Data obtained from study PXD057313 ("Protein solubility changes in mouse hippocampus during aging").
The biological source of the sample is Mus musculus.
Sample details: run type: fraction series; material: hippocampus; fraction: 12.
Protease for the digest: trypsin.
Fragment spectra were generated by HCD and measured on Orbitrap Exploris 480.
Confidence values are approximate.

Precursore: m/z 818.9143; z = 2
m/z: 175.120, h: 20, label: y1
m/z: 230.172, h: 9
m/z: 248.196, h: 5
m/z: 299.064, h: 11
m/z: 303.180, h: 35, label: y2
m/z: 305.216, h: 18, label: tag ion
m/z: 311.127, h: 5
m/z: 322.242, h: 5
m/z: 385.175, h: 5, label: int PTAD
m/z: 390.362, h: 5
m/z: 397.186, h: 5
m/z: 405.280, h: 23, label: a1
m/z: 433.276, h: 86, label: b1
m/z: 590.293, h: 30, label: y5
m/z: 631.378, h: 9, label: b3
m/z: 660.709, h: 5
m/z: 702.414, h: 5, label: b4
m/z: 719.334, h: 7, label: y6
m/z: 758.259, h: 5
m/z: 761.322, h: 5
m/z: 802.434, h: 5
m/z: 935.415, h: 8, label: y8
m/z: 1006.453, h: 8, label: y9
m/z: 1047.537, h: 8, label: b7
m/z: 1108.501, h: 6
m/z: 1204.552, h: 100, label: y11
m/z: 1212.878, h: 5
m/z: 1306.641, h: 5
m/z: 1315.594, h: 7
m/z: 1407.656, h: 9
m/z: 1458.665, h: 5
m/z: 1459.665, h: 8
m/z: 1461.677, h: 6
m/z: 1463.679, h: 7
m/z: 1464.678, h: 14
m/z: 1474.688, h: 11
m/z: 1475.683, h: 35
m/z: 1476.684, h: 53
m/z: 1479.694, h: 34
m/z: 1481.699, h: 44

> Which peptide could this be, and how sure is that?
[+304.2071]-QPTADTEASEQR [0.99]